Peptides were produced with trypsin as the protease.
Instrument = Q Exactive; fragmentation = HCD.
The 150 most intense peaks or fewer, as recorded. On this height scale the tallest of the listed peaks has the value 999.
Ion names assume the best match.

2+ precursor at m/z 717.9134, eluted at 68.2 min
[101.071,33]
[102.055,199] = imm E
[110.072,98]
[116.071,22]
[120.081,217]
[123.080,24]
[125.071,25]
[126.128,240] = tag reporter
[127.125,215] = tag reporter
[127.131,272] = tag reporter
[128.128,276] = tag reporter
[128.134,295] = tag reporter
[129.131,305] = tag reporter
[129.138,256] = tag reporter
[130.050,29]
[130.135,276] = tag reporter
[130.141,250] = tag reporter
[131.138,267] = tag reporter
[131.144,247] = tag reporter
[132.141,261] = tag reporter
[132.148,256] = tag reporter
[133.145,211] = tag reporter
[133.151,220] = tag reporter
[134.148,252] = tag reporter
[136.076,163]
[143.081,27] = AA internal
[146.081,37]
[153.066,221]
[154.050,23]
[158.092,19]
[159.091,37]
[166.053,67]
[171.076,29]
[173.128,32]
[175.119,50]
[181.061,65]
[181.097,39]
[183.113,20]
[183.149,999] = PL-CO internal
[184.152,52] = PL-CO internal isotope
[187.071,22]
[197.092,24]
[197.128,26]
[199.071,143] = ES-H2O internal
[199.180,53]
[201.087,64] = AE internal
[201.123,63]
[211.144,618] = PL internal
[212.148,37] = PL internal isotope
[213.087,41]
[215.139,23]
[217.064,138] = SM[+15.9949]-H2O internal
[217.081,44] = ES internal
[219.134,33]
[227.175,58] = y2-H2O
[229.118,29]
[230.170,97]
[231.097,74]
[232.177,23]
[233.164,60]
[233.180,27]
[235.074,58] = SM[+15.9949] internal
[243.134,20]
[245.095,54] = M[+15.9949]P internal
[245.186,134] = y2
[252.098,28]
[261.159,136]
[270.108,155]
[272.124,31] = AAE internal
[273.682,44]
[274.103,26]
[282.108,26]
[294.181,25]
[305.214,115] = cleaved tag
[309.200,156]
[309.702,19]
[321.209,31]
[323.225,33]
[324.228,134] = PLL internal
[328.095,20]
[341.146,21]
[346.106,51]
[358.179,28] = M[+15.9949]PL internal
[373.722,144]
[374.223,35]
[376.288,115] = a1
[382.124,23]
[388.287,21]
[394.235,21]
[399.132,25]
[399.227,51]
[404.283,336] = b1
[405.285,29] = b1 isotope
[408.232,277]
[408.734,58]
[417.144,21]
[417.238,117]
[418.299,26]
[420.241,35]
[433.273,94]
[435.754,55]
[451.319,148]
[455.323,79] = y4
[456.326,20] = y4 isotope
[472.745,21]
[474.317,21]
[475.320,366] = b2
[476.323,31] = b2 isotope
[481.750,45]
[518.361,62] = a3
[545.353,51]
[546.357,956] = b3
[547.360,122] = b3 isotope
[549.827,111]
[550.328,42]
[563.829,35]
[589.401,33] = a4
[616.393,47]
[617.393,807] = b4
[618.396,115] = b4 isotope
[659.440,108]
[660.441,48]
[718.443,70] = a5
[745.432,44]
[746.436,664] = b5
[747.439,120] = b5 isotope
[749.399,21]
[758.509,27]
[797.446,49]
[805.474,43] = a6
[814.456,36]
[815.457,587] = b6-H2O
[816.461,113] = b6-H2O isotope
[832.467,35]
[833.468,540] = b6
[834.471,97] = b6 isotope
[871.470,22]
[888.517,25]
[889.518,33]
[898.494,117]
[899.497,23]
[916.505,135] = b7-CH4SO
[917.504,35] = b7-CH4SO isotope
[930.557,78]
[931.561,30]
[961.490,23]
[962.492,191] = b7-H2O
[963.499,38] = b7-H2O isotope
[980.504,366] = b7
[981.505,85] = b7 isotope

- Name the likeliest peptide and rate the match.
  [+304.2071]-VAAAESM[+15.9949]PLLL (0.99)

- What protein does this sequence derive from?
  Importin-5 (IPO5, O00410), residues 721 to 731.